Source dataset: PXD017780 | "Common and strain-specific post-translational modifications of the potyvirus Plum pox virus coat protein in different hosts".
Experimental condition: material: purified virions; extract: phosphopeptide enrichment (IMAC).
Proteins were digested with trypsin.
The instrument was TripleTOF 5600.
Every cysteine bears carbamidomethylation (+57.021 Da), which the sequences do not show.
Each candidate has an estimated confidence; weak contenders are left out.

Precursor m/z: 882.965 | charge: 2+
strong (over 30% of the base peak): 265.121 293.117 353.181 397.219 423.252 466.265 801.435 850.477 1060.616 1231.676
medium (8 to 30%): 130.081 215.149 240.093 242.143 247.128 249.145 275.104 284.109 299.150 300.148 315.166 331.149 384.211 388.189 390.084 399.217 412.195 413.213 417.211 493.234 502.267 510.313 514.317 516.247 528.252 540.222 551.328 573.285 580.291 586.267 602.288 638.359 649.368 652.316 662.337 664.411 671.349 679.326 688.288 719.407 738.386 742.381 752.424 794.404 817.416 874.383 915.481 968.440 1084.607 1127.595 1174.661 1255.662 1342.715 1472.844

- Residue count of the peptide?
  14 residues long.

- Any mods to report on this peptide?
  No.

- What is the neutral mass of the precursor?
  M = (m/z − 1.00728) × 2 = 1763.915 Da.

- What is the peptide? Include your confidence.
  {"EYLQGNPLWLQYLK": "99%"}

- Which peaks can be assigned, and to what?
  y8 1060.616, a2 265.121, y10 1231.676, internal PLWLQY 801.435, b2 293.117, y3 423.252, y6 850.477, y4 551.328, y5 664.411, b3-H2O 388.189, y9 1174.661, internal LQGN 413.213, y12 1472.844, y11-NH3 1342.715, b2-H2O 275.104, b6-NH3 688.288, b4-H2O 516.247